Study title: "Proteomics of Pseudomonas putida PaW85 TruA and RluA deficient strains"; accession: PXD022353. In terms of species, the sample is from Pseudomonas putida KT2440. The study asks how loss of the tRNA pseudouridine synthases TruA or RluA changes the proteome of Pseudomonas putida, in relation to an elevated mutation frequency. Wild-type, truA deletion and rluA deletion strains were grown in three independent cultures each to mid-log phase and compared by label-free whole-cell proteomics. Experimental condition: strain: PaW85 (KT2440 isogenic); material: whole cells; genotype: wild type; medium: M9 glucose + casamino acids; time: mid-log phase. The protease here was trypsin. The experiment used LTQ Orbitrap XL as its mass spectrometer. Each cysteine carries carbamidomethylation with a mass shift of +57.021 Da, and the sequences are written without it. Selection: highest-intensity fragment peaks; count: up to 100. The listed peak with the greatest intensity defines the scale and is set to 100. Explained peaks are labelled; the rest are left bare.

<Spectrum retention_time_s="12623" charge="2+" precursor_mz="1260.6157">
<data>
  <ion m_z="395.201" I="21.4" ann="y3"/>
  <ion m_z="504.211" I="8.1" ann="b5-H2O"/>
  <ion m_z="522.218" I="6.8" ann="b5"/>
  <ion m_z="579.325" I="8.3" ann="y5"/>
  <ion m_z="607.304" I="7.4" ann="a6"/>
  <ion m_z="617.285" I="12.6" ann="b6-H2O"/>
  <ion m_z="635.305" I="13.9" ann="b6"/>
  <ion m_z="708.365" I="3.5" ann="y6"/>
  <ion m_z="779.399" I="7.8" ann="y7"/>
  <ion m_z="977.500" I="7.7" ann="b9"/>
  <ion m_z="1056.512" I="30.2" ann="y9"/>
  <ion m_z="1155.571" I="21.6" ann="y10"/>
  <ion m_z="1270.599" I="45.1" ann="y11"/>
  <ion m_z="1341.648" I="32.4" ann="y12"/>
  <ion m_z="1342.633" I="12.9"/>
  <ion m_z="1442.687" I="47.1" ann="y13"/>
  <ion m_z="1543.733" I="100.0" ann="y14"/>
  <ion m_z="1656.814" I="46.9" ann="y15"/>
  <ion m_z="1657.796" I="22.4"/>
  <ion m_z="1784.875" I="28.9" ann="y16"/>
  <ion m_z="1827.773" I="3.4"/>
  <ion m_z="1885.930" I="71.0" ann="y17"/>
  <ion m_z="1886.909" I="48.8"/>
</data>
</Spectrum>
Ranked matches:
* AYTEGITQLTTADVNYAEALGYR: confident
Chemical formula: C111H170N28O39 | Mass error: -0.5 ppm | Backbone bonds with an ion: 14 of 22 | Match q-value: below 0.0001 | Protein match: Homoserine dehydrogenase (hom, Q88MU8) | Order taken from the database: A1-G5, N15-Y16, A19-L20, G21-R23